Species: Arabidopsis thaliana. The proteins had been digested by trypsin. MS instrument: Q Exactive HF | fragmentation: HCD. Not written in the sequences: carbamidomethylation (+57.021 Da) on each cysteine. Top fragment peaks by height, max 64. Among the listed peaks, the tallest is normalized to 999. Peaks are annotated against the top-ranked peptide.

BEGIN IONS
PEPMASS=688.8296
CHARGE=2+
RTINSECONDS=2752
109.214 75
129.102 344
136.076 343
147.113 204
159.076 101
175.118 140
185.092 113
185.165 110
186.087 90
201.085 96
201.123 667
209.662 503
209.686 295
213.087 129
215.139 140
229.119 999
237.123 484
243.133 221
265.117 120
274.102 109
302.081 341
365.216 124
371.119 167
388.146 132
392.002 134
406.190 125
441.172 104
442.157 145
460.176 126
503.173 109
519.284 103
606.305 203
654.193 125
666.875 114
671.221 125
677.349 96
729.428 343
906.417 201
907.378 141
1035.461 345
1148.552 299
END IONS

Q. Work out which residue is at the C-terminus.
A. Lysine, i.e. K.

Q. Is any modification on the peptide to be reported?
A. No modifications to list.

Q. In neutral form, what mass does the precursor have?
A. 1375.645 Da, calculated as (m/z − 1.00728) × 2.

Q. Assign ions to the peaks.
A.
129.102 y1-18
147.113 y1
201.123 a2
229.119 b2
388.146 internal DNAS
406.190 y4
519.284 y5
606.305 y6
677.349 y7
906.417 y9
1035.461 y10
1148.552 y11

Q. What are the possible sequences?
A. {"VELEDNASIDSGK": "99%"}

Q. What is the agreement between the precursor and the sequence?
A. We calculate m/z 688.8306, so the error is -1.5 ppm.

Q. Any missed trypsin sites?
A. The peptide contains none.